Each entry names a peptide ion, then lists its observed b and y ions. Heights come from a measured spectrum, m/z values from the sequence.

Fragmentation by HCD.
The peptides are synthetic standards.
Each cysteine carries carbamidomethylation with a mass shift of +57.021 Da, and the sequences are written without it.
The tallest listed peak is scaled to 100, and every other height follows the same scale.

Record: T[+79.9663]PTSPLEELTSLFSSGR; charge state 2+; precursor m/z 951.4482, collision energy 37
175.119 15 y1
232.140 6 y2
279.074 6 b2
319.172 5 y3
406.204 15 y4
553.273 19 y5
666.357 12 y6
718.375 9 y13++
753.389 28 y7
854.437 43 y8
967.521 40 y9
1096.563 52 y10
1225.606 43 y11
1338.690 20 y12
1435.743 100 y13
1522.775 40 y14
1623.822 6 y15

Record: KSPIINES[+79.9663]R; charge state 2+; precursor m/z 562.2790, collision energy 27
175.119 13 y1
216.134 79 b2
342.117 9 y2
426.271 9 b4
454.716 68 y7++
498.232 21 y8++
539.355 9 b5
585.203 19 y4
698.287 28 y5
782.441 6 b7
908.424 100 y7
995.456 40 y8

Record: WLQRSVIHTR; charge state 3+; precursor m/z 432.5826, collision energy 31
175.119 11 y1
207.116 8 y3++
263.658 3 y4++
276.167 8 y2
413.226 22 y3
434.759 3 y7++
498.789 45 y8++
526.310 13 y4
555.331 100 y9++
625.378 2 y5
671.362 2 b5
712.410 5 y6
770.431 4 b6

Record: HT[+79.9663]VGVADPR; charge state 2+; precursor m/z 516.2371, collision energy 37
175.119 14 y1
272.172 100 y2
319.080 6 b2
418.149 1 b3
614.326 2 y6
713.394 3 y7
760.303 2 b7

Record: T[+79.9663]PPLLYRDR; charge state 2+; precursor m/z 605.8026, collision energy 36
175.119 42 y1
290.146 3 y2
418.243 2 y6++
466.769 34 y7++
515.296 100 y8++
609.310 4 y4
722.394 6 y5
835.478 8 y6
932.531 26 y7
1029.584 1 y8